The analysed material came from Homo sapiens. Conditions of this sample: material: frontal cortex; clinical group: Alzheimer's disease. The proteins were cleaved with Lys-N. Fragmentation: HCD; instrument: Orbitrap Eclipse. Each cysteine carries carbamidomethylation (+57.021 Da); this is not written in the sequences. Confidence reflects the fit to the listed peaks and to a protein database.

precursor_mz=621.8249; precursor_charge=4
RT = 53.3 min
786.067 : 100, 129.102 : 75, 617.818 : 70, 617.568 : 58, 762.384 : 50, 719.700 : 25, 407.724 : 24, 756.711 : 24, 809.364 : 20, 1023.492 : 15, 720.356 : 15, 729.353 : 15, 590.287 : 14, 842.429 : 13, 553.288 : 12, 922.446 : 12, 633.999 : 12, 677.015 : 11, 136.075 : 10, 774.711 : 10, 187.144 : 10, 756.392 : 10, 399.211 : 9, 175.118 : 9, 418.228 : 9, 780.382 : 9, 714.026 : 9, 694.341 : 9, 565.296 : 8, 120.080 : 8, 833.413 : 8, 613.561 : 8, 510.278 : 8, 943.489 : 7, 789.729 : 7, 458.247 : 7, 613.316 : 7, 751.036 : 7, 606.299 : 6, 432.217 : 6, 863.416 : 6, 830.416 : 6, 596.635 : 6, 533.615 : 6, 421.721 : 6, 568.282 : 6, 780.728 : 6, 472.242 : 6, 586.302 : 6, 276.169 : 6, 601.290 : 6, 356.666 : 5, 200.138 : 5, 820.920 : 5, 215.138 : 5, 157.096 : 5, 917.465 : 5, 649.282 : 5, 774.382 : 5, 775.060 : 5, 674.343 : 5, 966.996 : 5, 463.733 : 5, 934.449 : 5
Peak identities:
175.118 y1 +R
432.217 y3 +QE
674.343 y5 +LE
510.278 y12+++
553.288 y13+++ +E
633.999 y15+++ +LE
677.015 y16+++ +E
719.700 y17+++ +Q
762.384 y18+++ +Q
786.067 y19+++ +A
200.138 b2 +KA
756.392 y12-NH3++
820.920 y13-NH3++
617.568 precursor-NH3++++
617.818 precursor-NH3++++ isotope
Candidate sequences:
- KAQQELEEQTRRALELEQER, high
Modified residues: none
Molecular formula: C102H174N34O38
Precursor mass error: -0.9 ppm
Bonds covered: 10 of 19
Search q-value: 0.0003
From protein: Moesin (MSN, P26038)
Location: 360-379
Species: Homo sapiens
Residues whose order the peaks leave open: L6-E7, Q9-E15, L16-E17, Q18-E19
Likely also present: KNKDDQITLDEFKEAA (3+, m/z 622.31): y4 418.228, y5 565.296, b5 601.290, y6 694.341, b6 729.353, y7 809.364, b7 842.429, y8 922.446, y9 1023.492